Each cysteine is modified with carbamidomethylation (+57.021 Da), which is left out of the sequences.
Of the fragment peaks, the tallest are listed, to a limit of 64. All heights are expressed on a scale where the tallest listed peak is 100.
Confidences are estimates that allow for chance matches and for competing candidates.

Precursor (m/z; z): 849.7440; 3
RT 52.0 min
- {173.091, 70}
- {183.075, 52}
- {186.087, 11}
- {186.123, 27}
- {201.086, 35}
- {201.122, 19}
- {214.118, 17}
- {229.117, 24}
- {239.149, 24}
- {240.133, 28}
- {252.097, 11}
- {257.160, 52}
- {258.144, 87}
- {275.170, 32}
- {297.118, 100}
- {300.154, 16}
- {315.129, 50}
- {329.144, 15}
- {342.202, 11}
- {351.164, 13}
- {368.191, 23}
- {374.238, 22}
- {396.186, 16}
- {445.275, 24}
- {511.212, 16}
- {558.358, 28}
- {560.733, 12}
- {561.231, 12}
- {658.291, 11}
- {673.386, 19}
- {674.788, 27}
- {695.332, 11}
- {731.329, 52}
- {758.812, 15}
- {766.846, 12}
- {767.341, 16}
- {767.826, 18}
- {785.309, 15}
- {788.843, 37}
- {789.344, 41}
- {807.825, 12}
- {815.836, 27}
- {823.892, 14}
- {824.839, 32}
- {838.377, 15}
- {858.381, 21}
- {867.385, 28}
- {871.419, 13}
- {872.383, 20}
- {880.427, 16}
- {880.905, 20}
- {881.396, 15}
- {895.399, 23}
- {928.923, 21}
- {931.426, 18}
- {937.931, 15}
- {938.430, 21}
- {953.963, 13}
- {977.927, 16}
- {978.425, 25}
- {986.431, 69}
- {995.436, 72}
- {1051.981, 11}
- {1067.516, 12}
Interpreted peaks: 275.170 [y2] | 374.238 [y3] | 445.275 [y4] | 558.358 [y5] | 673.386 [y6] | 1067.516 [y18(2+)] | 201.086 [b2] | 315.129 [b3] | 257.160 [y2-H2O] | 258.144 [y2-NH3] | 871.419 [y15-NH3(2+)] | 183.075 [b2-H2O] | 297.118 [b3-H2O] | 396.186 [b4-H2O] | 511.212 [b5-H2O] | 173.091 [a2] | 300.154 [internal DLA] | 329.144 [internal NVD] | 342.202 [internal LLD]
Best match: EANVDLFTLSNYENLLDLAVQK plus a potassium ion in place of a proton (+37.956 Da), site not determined
How sure: 40%
Alternative assignments: nothing close
Observed mass: 2546.210 Da

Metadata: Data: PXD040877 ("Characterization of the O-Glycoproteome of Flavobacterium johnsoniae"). The biological material was derived from Flavobacterium johnsoniae UW101. Conditions of this sample: strain: UW101; material: soluble fraction; extract: SDS-PAGE gel bands, trypsin digest. The digesting enzyme was trypsin. Instrument: Orbitrap Fusion Lumos.